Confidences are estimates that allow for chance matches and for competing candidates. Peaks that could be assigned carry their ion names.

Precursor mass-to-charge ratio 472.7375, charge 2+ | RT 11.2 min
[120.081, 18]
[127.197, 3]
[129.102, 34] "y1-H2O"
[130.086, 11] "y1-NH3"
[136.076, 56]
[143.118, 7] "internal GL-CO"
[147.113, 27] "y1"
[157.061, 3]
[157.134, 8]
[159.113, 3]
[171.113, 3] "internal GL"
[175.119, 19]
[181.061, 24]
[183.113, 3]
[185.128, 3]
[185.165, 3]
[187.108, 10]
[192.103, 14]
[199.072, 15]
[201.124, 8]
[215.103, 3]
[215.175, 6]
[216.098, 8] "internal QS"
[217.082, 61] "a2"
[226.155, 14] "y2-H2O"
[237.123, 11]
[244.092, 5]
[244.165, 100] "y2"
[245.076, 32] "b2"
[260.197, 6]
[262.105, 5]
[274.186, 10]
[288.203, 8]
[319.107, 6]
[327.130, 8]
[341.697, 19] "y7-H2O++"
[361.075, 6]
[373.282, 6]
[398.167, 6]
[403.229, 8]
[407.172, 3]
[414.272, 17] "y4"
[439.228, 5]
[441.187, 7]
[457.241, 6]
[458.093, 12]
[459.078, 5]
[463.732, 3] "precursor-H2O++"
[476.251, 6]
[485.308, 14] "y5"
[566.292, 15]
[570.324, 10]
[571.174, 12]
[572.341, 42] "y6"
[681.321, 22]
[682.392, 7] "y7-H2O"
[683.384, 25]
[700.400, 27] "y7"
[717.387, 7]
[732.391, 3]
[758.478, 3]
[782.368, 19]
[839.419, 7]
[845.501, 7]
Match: DEQSAGLPK
Estimated probability: 99%
Not ruled out: none
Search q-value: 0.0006
Precursor neutral mass: 943.460 Da
Order not fixed by the main ion series: D1-E2, G6-L7
Probably co-isolated: YTDYEVR, charge 2, m/z 473.22; its peaks: y1 175.119, y2 274.186, y3 403.229, y4 566.292, y5 681.321, y6 782.368

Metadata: The proteins had been digested by trypsin. Spectra were acquired by HCD fragmentation.